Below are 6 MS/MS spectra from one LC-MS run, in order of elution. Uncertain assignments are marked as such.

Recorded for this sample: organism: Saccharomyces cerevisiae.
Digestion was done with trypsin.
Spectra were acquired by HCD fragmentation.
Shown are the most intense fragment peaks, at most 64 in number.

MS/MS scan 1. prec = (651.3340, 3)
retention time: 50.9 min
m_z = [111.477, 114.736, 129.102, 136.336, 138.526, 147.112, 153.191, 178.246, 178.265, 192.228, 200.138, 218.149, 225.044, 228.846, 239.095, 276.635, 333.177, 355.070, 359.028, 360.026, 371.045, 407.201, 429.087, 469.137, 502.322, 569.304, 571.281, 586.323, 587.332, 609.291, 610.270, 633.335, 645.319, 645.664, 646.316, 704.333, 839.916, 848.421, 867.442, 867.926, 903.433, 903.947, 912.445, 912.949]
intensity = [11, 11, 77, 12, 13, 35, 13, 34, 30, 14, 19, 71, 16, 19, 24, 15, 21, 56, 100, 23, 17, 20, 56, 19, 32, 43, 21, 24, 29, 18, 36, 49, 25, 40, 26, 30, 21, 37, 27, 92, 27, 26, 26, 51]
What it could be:
1. KQEQDQIRN[+0.9840]EHIVDAK [75%]
2. KQEQDQ[+0.9840]IRNEHIVDAK [5%]
The site of the modification is ambiguous.
Measured neutral mass: 1950.980 Da
Peaks accounted for (first sequence):
  129.102 y1-H2O
  147.112 y1
  200.138 y2-H2O
  218.149 y2
  333.177 y3
  571.281 b9²⁺
  645.319 precursor-H2O³⁺
  645.664 precursor-NH3³⁺
  704.333 b11²⁺
  839.916 y14-NH3²⁺
  848.421 y14²⁺
  867.926 b14²⁺
  903.433 b15²⁺
  903.947 y15-NH3²⁺
  912.445 y15²⁺
  912.949 y15²⁺ iso1

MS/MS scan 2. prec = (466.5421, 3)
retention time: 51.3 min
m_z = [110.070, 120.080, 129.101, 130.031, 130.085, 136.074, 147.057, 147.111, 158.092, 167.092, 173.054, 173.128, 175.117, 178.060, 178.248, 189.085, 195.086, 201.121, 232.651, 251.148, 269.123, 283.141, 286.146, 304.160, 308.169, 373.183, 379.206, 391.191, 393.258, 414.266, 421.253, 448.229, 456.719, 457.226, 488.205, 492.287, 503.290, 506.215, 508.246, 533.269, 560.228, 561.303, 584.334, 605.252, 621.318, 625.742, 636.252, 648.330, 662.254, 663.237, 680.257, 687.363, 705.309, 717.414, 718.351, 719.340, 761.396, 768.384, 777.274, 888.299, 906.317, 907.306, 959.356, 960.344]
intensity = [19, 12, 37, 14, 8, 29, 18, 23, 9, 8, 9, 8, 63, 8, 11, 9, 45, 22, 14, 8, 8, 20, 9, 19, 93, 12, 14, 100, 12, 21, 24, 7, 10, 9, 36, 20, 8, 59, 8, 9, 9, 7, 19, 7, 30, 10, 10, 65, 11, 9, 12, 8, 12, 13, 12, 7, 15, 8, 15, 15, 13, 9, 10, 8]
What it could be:
1. IGHLAED[-18.0106]C[+71.0371]DSER [40%]
Measured neutral mass: 1396.604 Da
Peaks accounted for:
  110.070 immonium H
  158.092 y1-NH3
  167.092 internal GH-CO
  175.117 y1
  195.086 internal GH
  251.148 internal HL
  286.146 y2-H2O
  304.160 y2
  308.169 b3
  373.183 y3-H2O
  379.206 internal GHLA
  391.191 y3
  393.258 a4
  421.253 b4
  488.205 y4-H2O
  492.287 b5
  506.215 y4
  605.252 y10-H2O²⁺
  662.254 y5-H2O
  663.237 y5-NH3
  680.257 y5
  718.351 b7
  777.274 y6
  888.299 y7-H2O
  906.317 y7
  959.356 y8-H2O

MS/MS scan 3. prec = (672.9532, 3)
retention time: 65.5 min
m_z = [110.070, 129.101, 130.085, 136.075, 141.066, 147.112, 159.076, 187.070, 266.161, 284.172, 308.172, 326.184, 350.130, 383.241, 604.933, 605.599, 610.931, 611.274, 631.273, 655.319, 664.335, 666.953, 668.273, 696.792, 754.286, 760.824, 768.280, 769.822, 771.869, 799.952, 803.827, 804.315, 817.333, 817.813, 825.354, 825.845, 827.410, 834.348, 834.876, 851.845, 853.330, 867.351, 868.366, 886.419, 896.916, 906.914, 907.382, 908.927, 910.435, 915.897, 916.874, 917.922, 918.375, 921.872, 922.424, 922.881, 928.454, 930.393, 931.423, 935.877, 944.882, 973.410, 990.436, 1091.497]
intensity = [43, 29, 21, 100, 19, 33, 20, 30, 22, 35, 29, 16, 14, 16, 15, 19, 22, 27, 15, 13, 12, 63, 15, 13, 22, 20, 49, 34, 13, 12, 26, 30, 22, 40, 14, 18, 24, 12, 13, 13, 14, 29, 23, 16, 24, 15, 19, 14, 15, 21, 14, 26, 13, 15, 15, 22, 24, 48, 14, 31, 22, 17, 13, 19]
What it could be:
1. ADYESHNLYTC[+71.0371]EVVHK with a calcium ion in place of two protons (+37.947 Da) (unlocalised) [40%]
Measured neutral mass: 2015.838 Da
Peaks accounted for:
  110.070 immonium H
  129.101 y1-H2O
  130.085 y1-NH3
  136.075 immonium Y
  147.112 y1
  159.076 a2
  187.070 b2
  266.161 y2-H2O
  284.172 y2
  350.130 b3
  383.241 y3
  610.931 y14³⁺
  666.953 precursor-H2O³⁺
  760.824 y12-H2O²⁺
  768.280 b12²⁺
  817.813 b13²⁺
  825.354 y13-H2O²⁺
  825.845 y13-NH3²⁺
  834.348 y13²⁺
  867.351 b14²⁺
  907.382 y7-NH3
  915.897 y14²⁺
  930.393 b8
  935.877 b15²⁺
  973.410 y15²⁺

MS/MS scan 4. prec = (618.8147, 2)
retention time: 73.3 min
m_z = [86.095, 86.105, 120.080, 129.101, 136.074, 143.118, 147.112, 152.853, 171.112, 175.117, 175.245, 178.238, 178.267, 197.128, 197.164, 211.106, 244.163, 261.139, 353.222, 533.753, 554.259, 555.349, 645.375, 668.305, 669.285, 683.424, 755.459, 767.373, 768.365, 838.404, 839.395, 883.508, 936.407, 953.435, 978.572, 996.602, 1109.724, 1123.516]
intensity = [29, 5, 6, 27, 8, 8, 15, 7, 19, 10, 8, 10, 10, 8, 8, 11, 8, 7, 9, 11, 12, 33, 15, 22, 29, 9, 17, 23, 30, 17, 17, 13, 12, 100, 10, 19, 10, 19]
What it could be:
1. LGINAVN[+0.9840]ESYR [55%]
2. LGIN[+0.9840]AVNESYR [40%]
The site of the modification is ambiguous.
Measured neutral mass: 1235.615 Da
Peaks accounted for (first sequence):
  86.095 immonium L/I
  136.074 immonium Y
  143.118 a2
  171.112 b2
  175.117 y1
  533.753 y9²⁺
  554.259 y4
  669.285 y5
  768.365 y6
  839.395 y7
  936.407 y8-NH3
  953.435 y8
  1123.516 y10

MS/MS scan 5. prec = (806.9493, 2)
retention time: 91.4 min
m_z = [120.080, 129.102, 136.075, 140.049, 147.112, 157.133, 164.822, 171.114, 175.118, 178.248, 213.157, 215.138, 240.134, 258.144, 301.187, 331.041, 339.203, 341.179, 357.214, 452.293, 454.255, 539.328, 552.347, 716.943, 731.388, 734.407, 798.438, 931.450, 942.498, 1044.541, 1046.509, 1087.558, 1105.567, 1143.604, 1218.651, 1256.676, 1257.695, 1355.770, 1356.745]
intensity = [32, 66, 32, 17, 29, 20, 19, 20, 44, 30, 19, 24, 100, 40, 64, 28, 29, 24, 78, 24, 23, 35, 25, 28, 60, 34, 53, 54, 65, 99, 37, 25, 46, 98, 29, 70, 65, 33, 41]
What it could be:
1. EKVIVILTDVYGNK + a sodium ion in place of a proton (+21.982 Da) (site open) [40%]
Measured neutral mass: 1611.884 Da
Peaks accounted for:
  129.102 y1-H2O
  136.075 immonium Y
  147.112 y1
  215.138 internal LT
  240.134 b2-H2O
  258.144 b2
  339.203 b3-H2O
  357.214 b3
  452.293 b4-H2O
  552.347 b5-NH3
  798.438 precursor-NH3²⁺
  931.450 y8
  1044.541 y9
  1143.604 y10
  1256.676 y11
  1355.770 y12

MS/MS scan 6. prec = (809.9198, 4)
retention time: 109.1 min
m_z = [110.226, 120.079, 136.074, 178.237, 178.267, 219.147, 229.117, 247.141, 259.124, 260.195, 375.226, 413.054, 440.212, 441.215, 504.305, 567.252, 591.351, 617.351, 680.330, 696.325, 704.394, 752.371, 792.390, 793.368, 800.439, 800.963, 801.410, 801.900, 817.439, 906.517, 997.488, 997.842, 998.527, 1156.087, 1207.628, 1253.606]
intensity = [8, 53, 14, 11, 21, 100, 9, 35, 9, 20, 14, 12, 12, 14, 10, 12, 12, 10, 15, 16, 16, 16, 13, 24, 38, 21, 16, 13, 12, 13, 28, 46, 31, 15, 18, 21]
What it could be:
1. FVLSN[+0.9840]GHAVALLYSM[+15.9949]LHLTGYDLSIEDLK [65%]
Measured neutral mass: 3235.650 Da
Peaks accounted for:
  120.079 immonium F
  136.074 immonium Y
  219.147 a2
  229.117 internal DL
  247.141 b2
  260.195 y2
  375.226 y3
  617.351 y5
  704.394 y6
  752.371 y13²⁺
  800.439 y7-NH3
  801.900 b15-H2O²⁺
  997.488 b10
  1156.087 y20²⁺
  1253.606 y11